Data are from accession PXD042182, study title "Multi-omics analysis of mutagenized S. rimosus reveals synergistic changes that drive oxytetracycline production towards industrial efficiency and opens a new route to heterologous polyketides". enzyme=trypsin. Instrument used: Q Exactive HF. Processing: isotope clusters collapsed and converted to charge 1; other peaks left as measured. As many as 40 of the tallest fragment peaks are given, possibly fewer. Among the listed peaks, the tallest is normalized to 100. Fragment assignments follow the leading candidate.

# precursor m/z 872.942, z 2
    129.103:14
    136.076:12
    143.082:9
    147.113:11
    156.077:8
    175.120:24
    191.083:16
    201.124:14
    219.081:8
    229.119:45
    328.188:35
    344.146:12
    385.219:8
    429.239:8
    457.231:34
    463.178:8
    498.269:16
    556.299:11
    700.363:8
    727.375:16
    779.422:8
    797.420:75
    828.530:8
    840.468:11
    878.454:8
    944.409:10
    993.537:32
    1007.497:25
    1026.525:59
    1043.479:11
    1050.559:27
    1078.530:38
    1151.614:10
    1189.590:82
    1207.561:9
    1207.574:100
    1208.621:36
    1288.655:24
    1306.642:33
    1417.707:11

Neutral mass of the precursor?
Using (m/z − 1.00728) × 2, the mass is 1743.869 Da.

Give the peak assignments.
y1 +K 147.113
y4 +HDV 498.269
y6 +TQ 727.375
y7 +I 840.468
y9 +GE 1026.525
y10 +Y 1189.590
y11 +V 1288.655
y12 +E 1417.707
b2 +LD 229.119
b3 +V 328.188
b4 +E 457.231
b5 +V 556.299
y1-H2O 129.103
a2 201.124
a4 429.239
internal DVE 344.146
imm Y 136.076

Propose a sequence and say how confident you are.
  LDVEVYGEITQHDVK: confident, 99%